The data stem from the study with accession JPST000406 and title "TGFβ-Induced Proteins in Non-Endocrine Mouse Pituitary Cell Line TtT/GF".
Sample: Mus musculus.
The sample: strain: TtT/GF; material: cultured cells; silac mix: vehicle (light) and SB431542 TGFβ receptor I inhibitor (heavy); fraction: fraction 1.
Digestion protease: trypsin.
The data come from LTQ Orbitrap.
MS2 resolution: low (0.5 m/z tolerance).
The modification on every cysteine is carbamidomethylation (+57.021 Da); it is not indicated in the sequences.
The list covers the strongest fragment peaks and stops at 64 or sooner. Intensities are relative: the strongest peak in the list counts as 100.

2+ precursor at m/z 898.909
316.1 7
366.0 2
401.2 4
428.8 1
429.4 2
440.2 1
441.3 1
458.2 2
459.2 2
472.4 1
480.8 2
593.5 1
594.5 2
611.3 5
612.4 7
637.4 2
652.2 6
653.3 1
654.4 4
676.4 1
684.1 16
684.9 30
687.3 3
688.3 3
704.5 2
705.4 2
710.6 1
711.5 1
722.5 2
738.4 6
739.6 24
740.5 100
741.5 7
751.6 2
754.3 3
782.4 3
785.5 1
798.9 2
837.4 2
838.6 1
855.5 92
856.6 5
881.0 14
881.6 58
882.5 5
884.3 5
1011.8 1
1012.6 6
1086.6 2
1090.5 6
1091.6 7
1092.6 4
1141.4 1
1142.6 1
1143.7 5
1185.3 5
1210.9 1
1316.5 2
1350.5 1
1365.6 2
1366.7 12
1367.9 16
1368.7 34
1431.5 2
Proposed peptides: {"AEDLPQMDDAVMDNVK(+6.02)": "confident, 99%"}
Molecular formula: C67[13C]6H119N19O29S2
Calculated mass: 1795.8064 Da
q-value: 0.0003
Protein: Dysferlin (Dysf, Q9ESD7)
Precursor neutral mass: 1795.803 Da
Fragment assignments: 1368.7 y12, 684.9 y12++, 612.4 y5, 316.1 b3, 1012.6 y9, 1143.7 y10, 654.4 b6, 401.2 a4, 782.4 y7, 798.9 y14++